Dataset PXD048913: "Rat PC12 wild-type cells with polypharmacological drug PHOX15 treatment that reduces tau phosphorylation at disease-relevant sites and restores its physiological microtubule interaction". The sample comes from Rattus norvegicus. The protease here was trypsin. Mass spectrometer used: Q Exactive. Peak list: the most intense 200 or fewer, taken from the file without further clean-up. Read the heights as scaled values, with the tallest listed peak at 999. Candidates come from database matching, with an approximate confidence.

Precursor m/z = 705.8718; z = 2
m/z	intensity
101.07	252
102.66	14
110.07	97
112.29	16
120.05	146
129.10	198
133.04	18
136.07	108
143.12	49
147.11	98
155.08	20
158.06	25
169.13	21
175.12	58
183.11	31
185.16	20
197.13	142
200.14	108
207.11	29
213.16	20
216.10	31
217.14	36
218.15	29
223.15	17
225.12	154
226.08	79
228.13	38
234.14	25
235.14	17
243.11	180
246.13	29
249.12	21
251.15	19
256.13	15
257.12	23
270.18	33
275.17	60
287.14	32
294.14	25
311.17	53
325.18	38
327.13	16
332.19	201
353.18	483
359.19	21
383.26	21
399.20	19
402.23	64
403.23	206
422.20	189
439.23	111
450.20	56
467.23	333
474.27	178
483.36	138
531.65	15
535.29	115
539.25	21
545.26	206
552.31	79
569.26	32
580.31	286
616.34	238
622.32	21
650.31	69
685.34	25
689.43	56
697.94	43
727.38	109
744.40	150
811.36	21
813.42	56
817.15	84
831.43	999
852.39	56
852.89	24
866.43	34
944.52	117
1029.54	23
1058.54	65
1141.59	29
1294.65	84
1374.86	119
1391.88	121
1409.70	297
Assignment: [Gln->pyro-Glu]-QLQNISQAAAAGGAK, firm, 99%
PTMs: cyclisation to pyroglutamate on the N-terminus; Chemical formula: C59H99N19O21; Bond coverage: 12 of 14; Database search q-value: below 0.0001; Protein: Cytoplasmic dynein 1 heavy chain 1 (Dync1h1, P38650); Precursor neutral mass: 1409.729 Da
What each peak is: y1 at 147.11, y2 at 218.15, y3 at 275.17, y4 at 332.19, y5 at 403.23, y6 at 474.27, y8 at 616.34, y9 at 744.40, y10 at 831.43, y11 at 944.52, b2 at 225.12, b3 at 353.18, b4 at 467.23, b5 at 580.31, y1-H2O at 129.10, y2-H2O at 200.14, y9-NH3 at 727.38, y10-H2O at 813.42, b2-H2O at 207.11, b4-NH3 at 450.20, b6-NH3 at 650.31, a2 at 197.13, a3 at 325.18, a4 at 439.23, a5 at 552.31, internal SQ at 216.10, internal NI at 228.13, internal QN at 243.11, internal AAGG at 257.12, internal SQA at 287.14, immonium Q at 101.07